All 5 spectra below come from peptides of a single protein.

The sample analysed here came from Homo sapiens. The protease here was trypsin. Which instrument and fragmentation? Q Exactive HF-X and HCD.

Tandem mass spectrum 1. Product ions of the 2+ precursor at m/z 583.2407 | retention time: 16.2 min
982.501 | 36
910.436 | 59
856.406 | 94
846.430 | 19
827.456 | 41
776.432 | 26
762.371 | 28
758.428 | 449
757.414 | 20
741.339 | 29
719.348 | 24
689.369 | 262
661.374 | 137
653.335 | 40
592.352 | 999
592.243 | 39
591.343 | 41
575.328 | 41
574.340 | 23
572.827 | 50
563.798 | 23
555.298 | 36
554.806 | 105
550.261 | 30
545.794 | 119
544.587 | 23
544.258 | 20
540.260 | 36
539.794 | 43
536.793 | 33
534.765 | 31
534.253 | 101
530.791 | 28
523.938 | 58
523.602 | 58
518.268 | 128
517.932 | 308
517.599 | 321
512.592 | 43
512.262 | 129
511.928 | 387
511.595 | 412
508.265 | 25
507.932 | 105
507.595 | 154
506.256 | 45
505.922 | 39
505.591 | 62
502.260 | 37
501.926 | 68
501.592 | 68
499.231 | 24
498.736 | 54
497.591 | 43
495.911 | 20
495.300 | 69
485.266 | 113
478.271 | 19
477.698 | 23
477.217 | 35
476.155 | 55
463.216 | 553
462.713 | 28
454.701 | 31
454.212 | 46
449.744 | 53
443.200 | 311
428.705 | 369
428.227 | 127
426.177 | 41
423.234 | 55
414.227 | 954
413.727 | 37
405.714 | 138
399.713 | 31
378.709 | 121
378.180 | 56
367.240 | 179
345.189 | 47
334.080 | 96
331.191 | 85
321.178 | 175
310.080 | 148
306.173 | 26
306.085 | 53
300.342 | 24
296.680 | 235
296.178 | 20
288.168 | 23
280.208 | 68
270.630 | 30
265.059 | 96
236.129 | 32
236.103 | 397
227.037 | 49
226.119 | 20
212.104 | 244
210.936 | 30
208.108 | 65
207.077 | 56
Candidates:
  AAS[Phospho]PS[Phospho]PQSVR[Label:13C(6)] (confidence 99%)
Assigned peaks: b3-H3PO4 = 212.104, y2 = 280.208, y5-NH3^2 = 288.168, y5^2 = 296.680, b3 = 310.080, y6-H3PO4^2 = 331.191, y3 = 367.240, y7^2 = 428.705, y8-H3PO4^2 = 463.216, b5-H3PO4 = 476.155, y4-NH3 = 478.271, y4 = 495.300, y9-H3PO4^2 = 498.736, parent-H3PO4^2 = 534.253, y5-H2O = 574.340, y5-NH3 = 575.328, y5 = 592.352, y6-H3PO4 = 661.374, y6-H2O = 741.339, y7-H3PO4 = 758.428, y7 = 856.406

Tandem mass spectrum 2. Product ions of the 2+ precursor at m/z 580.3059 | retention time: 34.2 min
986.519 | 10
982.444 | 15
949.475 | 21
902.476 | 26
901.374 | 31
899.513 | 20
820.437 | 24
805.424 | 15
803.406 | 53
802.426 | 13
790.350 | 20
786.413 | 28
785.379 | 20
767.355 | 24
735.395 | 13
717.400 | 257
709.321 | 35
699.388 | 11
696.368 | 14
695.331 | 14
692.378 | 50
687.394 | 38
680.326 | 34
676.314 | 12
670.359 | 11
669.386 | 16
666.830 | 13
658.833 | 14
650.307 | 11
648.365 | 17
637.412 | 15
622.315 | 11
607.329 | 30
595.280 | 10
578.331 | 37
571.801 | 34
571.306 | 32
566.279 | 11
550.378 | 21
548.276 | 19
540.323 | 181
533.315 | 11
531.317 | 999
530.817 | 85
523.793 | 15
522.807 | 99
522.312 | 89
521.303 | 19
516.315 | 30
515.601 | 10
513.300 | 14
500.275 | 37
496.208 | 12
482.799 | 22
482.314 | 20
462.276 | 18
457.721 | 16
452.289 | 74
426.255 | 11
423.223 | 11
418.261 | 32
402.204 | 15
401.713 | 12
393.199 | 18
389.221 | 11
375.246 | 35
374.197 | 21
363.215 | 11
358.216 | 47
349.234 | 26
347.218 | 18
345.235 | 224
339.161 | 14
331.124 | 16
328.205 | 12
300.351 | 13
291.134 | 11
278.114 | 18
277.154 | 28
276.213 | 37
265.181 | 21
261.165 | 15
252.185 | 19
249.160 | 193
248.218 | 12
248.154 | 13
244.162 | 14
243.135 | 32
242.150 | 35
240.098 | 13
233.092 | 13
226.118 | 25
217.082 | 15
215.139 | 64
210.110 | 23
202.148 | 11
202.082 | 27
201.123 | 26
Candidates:
  R[Label:13C(6)]LS[Phospho]PSASPPR[Label:13C(6)] (confidence 99%)
Assigned peaks: a2 = 248.218, y2-NH3 = 261.165, b2 = 276.213, b3-H3PO4 = 345.235, y3-NH3 = 358.216, y3 = 375.246, y4 = 462.276, parent-H3PO4^2 = 531.317, y5 = 533.315, parent-H2O^2 = 571.306, b6-H2O = 680.326, b7-H3PO4 = 687.394, y7-H2O = 699.388, y7 = 717.400, b7-H2O = 767.355, y8-H3PO4 = 786.413, y9-H3PO4 = 899.513

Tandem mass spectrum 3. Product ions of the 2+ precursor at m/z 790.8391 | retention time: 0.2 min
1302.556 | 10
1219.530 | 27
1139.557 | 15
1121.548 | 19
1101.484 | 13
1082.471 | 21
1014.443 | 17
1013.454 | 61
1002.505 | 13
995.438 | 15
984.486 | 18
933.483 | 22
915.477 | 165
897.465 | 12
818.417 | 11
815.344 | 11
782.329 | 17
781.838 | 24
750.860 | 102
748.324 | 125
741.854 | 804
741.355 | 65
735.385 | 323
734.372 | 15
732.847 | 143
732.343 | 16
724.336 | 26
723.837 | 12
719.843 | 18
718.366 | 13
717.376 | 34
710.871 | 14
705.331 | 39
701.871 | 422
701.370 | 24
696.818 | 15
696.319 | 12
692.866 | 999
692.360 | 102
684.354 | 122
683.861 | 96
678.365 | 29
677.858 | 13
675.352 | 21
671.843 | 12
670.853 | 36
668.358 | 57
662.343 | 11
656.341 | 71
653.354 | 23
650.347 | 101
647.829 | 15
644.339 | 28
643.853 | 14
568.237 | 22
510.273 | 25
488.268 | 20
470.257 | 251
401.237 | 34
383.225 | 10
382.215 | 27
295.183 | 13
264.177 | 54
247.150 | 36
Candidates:
  TR[Label:13C(6)]HS[Phospho]PT[Phospho]PQQSNR[Label:13C(6)] (confidence 90%)
Assigned peaks: b2-NH3 = 247.150, b2 = 264.177, y2 = 295.183, y3 = 382.215, b3-H2O = 383.225, b3 = 401.237, b4-H3PO4 = 470.257, y4 = 510.273, b4 = 568.237, y6-H2O = 717.376, y6-NH3 = 718.366, y6 = 735.385, parent-H3PO4^2 = 741.854, b6-H3PO4 = 748.324, parent-H2O^2 = 781.838, parent-NH3^2 = 782.329, y7-H3PO4 = 818.417, y8-H3PO4 = 915.477, y8-H2O = 995.438, y8 = 1013.454, y9-H3PO4 = 1082.471, y10-H3PO4 = 1219.530

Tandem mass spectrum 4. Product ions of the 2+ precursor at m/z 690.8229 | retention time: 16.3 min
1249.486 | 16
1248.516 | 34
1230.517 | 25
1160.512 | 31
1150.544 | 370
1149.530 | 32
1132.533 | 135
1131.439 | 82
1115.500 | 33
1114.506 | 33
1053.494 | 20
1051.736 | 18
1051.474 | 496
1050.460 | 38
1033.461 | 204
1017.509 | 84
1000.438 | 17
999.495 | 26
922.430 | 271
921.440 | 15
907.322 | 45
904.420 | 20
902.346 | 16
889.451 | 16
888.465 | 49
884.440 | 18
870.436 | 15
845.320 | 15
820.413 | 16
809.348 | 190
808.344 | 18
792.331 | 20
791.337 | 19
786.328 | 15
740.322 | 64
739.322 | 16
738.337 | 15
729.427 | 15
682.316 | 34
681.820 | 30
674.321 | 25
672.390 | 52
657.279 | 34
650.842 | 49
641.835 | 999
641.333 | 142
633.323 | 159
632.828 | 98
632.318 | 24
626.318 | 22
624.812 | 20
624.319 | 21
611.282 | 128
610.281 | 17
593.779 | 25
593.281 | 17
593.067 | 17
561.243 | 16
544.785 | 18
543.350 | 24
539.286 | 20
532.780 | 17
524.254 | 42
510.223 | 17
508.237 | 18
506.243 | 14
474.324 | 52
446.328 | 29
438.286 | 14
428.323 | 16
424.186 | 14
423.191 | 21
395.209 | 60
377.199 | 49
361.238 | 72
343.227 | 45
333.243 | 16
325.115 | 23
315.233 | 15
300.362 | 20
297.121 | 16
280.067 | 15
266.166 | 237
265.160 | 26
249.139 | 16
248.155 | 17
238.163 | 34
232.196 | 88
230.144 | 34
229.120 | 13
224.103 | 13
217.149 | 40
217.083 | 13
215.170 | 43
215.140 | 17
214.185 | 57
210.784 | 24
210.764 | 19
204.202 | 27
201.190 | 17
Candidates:
  K[Label:2H(4)]VELS[Phospho]ESEEDK[Label:2H(4)] (confidence 99%)
Assigned peaks: a2 = 204.202, b2-H2O = 214.185, b2-NH3 = 215.170, int. ES = 217.083, int. VE = 229.120, b2 = 232.196, y2-H2O = 248.155, y2-NH3 = 249.139, y2 = 266.166, a3 = 333.243, b3-H2O = 343.227, b3 = 361.238, y3-H2O = 377.199, y3 = 395.209, a4 = 446.328, b4 = 474.324, y4-H2O = 506.243, y4 = 524.254, b5-H3PO4 = 543.350, y5-H2O = 593.281, y5 = 611.282, b5 = 641.333, parent-H3PO4^2 = 641.835, b6-H3PO4 = 672.390, parent-H2O^2 = 681.820, parent-NH3^2 = 682.316, y6 = 740.322, y7-H3PO4 = 809.348, b8-H3PO4 = 888.465, y7 = 907.322, y8-H3PO4 = 922.430, b9-H3PO4 = 1017.509, y9-H3PO4 = 1051.474, b9 = 1115.500, y9-H2O = 1131.439, b10-H3PO4 = 1132.533, y10-H3PO4 = 1150.544, b10 = 1230.517, y10 = 1248.516

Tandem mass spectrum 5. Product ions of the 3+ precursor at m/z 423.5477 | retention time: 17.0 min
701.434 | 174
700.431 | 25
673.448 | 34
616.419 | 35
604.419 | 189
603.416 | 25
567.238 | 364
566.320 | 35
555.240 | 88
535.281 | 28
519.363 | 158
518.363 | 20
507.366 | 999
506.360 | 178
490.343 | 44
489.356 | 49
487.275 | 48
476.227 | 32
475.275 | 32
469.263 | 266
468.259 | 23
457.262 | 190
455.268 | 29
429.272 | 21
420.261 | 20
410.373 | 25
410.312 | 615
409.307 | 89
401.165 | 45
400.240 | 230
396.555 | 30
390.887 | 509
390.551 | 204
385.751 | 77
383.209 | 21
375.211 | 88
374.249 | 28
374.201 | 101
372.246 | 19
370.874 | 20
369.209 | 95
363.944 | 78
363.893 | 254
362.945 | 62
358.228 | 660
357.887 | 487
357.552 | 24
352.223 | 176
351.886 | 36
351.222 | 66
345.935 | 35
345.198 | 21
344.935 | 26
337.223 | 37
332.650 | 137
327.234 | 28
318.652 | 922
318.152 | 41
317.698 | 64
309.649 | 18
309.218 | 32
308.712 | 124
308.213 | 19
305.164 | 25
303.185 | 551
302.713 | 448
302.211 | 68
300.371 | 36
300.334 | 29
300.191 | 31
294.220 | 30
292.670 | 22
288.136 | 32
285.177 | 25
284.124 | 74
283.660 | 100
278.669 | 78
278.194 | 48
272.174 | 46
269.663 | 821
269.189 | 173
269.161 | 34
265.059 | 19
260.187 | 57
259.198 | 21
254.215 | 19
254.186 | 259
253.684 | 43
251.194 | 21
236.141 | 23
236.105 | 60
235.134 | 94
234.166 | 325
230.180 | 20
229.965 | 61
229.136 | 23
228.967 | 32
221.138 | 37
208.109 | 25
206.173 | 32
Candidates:
  R[Label:13C(6)]AS[Phospho]PS[Phospho]PPPK[Label:2H(4)]R[Label:13C(6)] (confidence 99%)
Assigned peaks: a2 = 206.173, b2 = 234.166, y4^2 = 254.186, b5-H3PO4^2 = 284.124, y5^2 = 302.713, b3-H3PO4 = 303.185, int. PPK[Label:2H(4)] = 327.234, b6-H3PO4^2 = 332.650, y6-H3PO4^2 = 337.223, y7-H3PO4^2 = 385.751, parent-H3PO4^3 = 390.887, b4-H3PO4 = 400.240, b3 = 401.165, y3 = 410.312, y4-H2O = 489.356, y4-NH3 = 490.343, y4 = 507.366, b5-H3PO4 = 567.238, y5 = 604.419

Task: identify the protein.
Serine/arginine repetitive matrix protein 1 (SRRM1, Q8IYB3).

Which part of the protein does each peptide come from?
RLSPSASPPR (387-396), TRHSPTPQQSNR (411-422), KVELSESEEDK (459-469), RASPSPPPKR (624-633), AASPSPQSVR (736-745).

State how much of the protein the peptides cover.
The covered part amounts to 53 of 904 residues (6%).